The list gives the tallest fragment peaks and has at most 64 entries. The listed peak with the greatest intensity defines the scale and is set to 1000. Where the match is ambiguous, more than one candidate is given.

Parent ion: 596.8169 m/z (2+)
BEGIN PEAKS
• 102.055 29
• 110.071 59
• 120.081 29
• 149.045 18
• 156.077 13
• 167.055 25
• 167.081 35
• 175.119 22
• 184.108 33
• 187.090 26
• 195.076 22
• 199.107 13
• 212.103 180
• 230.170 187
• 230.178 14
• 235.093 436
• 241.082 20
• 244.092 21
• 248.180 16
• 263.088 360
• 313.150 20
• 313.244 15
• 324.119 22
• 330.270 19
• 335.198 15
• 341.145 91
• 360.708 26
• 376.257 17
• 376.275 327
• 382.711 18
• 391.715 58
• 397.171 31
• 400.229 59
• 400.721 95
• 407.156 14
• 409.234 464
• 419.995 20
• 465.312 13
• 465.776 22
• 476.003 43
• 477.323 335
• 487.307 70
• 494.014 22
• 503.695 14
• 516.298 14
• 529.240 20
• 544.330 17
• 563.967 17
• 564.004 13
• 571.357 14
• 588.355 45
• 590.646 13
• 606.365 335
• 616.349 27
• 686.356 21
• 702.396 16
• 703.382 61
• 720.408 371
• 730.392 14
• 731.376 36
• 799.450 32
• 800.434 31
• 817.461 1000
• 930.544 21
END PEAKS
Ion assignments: 102.055 imm. E | 184.108 int PN-CO | 212.103 int PN | 230.170 whole tag | 235.093 a(2) | 244.092 int NE | 263.088 b(2) | 341.145 int PNE | 360.708 y(4)(2+) | 376.275 y(1) | 400.229 y(5)-H2O(2+) | 400.721 y(5)-NH3(2+) | 409.234 y(5)(2+) | 465.776 y(6)(2+) | 477.323 y(2) | 588.355 y(3)-H2O | 606.365 y(3) | 702.396 y(4)-H2O | 703.382 y(4)-NH3 | 720.408 y(4) | 799.450 y(5)-H2O | 800.434 y(5)-NH3 | 817.461 y(5) | 930.544 y(6)
Call: C(mmts)IIPNETK(tmt) - 50%; else C(mmts)LIPNETK(tmt) - 50%
The I/L forms fit the peaks equally well.
Precursor neutral mass: 1191.619 Da

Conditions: The sample was prepared from Mus musculus. Conditions of this sample: strain: C57BL/6J; material: quadriceps muscle; extract: TiO2 phosphopeptide enrichment (acetyl-lysine flow-through); sex: female; mixed groups: young, aged, aged + Corylin, pooled reference. Peptides were produced with trypsin as the protease. Analysis was carried out on Orbitrap Fusion Lumos.